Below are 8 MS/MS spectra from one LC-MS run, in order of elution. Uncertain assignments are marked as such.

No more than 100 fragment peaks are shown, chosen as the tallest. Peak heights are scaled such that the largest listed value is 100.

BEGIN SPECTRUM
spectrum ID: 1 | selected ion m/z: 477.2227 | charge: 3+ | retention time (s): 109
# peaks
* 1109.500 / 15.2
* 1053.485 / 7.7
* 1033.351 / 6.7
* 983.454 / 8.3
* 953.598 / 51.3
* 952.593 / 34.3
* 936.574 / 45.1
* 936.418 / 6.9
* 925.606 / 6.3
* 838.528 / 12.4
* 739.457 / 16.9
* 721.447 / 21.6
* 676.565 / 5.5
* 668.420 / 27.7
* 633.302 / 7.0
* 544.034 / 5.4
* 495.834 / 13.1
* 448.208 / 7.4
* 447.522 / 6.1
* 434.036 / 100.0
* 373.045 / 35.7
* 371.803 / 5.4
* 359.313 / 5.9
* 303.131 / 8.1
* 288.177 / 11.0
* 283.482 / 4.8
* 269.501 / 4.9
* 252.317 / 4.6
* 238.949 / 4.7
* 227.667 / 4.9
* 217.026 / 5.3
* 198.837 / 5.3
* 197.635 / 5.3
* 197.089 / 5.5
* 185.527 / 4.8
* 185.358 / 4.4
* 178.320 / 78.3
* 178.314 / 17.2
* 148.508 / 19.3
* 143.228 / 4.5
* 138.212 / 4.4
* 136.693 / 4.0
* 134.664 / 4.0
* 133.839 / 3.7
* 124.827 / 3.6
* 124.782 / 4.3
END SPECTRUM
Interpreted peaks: none made
Interpretation: not identified

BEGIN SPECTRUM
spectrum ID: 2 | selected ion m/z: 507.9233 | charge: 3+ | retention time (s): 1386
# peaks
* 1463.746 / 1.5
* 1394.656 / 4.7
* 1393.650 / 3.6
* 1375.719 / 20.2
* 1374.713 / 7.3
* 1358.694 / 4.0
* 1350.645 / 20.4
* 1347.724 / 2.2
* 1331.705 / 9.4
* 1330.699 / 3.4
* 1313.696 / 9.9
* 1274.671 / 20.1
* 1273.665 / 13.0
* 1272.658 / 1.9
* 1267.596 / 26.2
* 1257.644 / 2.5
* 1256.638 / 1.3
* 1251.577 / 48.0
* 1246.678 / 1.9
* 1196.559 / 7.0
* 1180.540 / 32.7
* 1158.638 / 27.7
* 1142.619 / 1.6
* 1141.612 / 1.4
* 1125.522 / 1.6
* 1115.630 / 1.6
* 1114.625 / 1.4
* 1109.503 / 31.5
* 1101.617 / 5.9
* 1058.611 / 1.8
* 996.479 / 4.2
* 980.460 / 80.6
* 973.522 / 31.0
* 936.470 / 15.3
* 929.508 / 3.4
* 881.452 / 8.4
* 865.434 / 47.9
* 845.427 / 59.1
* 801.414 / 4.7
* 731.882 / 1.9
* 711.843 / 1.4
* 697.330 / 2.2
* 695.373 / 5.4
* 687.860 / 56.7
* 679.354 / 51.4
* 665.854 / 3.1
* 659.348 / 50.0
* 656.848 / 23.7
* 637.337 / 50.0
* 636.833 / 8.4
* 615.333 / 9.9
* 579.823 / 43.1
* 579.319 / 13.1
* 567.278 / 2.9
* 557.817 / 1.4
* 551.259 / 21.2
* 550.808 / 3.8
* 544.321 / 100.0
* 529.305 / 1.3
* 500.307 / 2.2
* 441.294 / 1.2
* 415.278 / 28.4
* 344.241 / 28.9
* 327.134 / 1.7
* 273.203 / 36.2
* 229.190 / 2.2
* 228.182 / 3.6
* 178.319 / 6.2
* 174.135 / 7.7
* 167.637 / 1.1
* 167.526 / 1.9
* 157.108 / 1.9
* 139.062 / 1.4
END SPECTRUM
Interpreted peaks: none made
Interpretation: no reliable match
A peptide near this m/z would explain some peaks: RVAAEDWKKGDTF [z=3] - y5 567.28, y6 695.37, y7 881.45, y8 996.48, y9 1125.52, b10 1141.61, y10 1196.56, b11 1256.64, y11 1267.60

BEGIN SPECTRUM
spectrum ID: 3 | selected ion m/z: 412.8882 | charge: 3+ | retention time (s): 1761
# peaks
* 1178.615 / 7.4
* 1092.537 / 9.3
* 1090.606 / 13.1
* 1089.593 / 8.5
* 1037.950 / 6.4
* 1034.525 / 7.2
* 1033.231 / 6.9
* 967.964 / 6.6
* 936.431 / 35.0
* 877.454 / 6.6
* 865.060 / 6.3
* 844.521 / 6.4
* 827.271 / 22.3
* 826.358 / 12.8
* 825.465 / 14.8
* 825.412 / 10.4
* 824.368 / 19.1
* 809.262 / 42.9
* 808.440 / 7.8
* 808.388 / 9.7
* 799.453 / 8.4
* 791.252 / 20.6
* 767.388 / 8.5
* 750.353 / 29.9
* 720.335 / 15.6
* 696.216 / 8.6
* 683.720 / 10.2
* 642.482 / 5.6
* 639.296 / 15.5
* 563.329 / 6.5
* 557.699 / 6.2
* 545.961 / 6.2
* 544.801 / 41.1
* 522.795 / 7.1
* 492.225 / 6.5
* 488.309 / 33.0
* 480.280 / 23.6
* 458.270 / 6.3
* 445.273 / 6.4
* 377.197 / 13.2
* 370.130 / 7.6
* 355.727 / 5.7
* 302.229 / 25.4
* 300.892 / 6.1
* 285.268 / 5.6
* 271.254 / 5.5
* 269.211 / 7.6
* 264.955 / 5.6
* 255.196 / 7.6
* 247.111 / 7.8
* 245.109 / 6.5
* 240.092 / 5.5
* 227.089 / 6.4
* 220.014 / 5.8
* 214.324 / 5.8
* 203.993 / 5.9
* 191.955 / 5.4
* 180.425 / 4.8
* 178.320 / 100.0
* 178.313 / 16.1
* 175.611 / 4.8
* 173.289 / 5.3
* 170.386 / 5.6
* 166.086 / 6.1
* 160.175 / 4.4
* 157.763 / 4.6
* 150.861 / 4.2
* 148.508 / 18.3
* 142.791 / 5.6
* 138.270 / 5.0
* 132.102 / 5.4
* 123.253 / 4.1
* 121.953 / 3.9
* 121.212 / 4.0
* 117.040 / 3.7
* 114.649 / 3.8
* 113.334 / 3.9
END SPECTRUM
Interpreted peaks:
y1 +F	166.09
z6	750.35
z7 +W	936.43
z8 +R	1092.54
c2 +KR	302.23
c3 +W	488.31
c7++	480.28
c8++ +E	544.80
Interpretation: KRWRDSLEF
Conf.: 0.90
Mass error: +1.3 ppm
Matched intensity: 23%
Backbone bonds with an ion: 5 of 8
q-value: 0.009
Order taken from the database: R4-L7

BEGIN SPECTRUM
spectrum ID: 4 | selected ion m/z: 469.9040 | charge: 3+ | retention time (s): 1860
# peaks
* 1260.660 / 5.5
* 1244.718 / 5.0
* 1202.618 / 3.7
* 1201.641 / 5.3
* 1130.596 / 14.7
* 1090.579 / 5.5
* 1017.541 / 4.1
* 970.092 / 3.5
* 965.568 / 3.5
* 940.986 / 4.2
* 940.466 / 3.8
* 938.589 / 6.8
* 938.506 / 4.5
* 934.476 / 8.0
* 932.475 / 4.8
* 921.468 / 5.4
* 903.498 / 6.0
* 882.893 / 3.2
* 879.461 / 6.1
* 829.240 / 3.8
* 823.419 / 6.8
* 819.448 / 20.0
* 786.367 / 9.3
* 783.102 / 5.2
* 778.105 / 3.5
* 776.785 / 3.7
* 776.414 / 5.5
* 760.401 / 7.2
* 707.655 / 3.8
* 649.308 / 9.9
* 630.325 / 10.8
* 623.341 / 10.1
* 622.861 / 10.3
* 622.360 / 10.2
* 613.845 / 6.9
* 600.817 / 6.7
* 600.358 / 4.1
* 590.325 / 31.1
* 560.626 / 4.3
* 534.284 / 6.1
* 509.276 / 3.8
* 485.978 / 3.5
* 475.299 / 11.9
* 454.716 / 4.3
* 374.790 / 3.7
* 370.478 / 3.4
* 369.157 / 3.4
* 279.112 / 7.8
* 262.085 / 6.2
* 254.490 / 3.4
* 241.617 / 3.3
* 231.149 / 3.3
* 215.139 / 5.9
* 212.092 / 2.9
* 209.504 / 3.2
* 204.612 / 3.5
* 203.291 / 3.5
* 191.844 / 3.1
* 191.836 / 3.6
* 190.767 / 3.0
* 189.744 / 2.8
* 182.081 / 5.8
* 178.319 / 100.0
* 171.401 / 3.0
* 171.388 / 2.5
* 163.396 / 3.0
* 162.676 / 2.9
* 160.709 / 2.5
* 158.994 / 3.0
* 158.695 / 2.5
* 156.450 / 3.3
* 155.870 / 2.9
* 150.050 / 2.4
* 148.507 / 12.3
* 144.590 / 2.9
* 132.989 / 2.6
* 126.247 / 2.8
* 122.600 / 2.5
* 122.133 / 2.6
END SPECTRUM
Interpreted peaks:
y6	776.41
z5	623.34
z6 +H	760.40
z9 +RVD	1130.60
b2 +TC(cam)	262.09
c2 +TC(cam)	279.11
c4 +RV	534.28
c5 +D	649.31
c6 +H	786.37
c10++	630.33
b7-NH3++	454.72
Interpretation: TC(cam)RVDHRGIFF
Conf.: 0.85
Lower-ranked matches: another sequence or form [0.15]
Mass error: +1.7 ppm
Matched intensity: 17%
Backbone bonds with an ion: 5 of 10
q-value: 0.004
Order taken from the database: T1-C2, R3-V4, R7-F10

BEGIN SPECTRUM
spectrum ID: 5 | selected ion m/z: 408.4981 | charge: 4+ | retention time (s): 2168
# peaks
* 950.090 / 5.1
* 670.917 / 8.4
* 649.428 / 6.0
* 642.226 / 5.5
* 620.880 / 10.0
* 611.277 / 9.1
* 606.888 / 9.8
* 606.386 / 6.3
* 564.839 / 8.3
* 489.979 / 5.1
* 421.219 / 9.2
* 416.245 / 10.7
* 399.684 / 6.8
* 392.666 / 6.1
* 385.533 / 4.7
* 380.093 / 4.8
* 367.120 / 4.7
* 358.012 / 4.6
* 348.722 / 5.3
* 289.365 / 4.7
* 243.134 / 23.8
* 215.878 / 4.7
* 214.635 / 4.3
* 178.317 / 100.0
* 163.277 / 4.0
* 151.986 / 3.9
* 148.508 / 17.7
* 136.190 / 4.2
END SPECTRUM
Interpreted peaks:
y5	649.43
z11++	606.39
c3 +FQQ	421.22
c7++	416.25
c11++	620.88
Interpretation: FQQKPGKAPKLLIY
Conf.: 0.60
Lower-ranked matches: another sequence or form [0.40]

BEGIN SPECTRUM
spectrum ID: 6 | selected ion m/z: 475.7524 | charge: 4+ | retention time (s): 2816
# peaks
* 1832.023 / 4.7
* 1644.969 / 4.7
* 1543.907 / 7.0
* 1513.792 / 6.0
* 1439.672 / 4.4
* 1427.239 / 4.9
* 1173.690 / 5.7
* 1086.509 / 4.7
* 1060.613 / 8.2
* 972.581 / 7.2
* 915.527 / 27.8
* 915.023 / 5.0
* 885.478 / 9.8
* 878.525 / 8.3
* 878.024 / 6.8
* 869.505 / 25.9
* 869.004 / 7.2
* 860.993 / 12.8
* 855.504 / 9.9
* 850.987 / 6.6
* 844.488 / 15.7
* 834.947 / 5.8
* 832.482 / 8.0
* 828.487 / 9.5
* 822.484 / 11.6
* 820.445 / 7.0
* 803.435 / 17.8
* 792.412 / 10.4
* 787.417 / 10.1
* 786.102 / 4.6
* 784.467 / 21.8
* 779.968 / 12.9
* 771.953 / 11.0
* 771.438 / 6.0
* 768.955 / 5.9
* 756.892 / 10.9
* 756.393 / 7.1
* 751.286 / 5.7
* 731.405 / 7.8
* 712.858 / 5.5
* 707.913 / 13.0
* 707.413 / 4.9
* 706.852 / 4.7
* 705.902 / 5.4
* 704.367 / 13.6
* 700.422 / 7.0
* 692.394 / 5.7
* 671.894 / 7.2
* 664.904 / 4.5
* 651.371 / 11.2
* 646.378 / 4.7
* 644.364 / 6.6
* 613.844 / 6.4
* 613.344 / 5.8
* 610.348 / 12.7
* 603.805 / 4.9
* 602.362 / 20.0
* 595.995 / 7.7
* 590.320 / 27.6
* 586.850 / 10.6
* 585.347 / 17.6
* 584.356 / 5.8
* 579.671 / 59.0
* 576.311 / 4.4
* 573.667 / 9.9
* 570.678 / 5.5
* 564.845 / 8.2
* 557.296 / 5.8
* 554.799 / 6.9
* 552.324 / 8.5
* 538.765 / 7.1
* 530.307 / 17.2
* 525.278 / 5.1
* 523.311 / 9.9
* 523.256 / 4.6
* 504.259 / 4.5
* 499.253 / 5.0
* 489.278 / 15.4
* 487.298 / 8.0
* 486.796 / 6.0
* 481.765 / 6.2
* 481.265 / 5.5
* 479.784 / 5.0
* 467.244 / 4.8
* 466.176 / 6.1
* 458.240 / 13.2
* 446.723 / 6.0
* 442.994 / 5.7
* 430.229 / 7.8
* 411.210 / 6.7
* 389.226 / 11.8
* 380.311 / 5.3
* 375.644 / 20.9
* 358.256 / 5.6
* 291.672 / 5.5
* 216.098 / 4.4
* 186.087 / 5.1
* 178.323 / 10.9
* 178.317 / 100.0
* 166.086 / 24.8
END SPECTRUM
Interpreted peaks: none made
Interpretation: no peptide assigned

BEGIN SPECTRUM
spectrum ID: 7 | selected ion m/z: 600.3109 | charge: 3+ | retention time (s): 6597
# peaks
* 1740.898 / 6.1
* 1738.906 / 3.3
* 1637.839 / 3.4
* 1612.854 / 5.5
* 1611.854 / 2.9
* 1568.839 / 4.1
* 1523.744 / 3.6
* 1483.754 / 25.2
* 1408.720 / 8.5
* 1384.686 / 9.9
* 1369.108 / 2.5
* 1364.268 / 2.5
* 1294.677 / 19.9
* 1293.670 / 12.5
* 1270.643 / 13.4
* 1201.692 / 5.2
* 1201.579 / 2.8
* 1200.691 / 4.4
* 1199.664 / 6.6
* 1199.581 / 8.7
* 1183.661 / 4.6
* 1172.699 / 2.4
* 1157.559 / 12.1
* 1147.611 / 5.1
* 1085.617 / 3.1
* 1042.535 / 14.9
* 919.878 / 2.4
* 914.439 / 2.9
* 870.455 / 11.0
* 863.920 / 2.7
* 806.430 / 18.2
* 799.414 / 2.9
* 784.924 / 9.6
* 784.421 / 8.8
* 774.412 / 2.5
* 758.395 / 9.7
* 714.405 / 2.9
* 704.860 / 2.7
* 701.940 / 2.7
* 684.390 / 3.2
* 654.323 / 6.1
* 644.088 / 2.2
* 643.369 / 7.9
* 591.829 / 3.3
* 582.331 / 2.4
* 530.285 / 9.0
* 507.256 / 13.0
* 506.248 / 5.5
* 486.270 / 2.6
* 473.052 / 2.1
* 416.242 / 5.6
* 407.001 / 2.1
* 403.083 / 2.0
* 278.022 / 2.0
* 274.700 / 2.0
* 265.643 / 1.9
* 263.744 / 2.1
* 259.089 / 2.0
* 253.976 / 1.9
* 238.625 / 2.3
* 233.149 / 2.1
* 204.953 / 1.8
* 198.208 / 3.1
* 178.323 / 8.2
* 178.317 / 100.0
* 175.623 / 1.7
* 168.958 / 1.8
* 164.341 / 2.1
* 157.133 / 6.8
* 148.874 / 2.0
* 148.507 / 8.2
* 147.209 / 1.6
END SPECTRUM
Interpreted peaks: none made
Interpretation: unknown

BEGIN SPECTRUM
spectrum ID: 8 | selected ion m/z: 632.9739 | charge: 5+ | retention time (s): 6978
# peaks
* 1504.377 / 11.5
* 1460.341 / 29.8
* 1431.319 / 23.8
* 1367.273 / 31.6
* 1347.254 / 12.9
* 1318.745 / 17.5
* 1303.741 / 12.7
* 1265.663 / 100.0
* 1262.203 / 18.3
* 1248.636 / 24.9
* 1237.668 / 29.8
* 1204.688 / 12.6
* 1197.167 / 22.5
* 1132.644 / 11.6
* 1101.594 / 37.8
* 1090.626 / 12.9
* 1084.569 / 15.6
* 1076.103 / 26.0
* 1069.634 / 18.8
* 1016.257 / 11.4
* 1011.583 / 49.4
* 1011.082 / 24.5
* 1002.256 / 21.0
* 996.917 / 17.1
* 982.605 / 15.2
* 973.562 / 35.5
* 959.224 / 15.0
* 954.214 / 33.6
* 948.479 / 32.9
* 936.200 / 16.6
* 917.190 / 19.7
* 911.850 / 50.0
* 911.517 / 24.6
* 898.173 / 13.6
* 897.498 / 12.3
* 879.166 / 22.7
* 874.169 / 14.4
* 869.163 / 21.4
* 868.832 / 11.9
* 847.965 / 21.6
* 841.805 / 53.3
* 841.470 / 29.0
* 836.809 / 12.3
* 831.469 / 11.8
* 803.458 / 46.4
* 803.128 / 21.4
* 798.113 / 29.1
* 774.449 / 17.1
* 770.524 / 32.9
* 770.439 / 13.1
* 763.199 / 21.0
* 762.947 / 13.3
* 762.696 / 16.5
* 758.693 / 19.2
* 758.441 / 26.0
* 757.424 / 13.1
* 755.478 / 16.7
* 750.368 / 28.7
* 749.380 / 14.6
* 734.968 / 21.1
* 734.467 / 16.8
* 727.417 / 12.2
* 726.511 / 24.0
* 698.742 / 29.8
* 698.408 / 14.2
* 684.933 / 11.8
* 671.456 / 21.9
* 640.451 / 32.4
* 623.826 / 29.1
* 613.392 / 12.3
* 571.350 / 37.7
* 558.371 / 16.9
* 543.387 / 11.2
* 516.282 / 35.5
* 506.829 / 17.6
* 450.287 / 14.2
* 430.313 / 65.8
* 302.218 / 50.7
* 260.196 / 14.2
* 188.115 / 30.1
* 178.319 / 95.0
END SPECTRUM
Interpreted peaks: none made
Interpretation: none found

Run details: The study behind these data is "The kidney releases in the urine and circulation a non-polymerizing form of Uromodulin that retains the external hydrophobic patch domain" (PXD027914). This sample is of Homo sapiens origin. Conditions of this sample: method: Orbitrap Fusion Lumos, chymotrypsin digest, EThcD. Proteins were digested with chymotrypsin. Fragmentation was carried out by EThcD.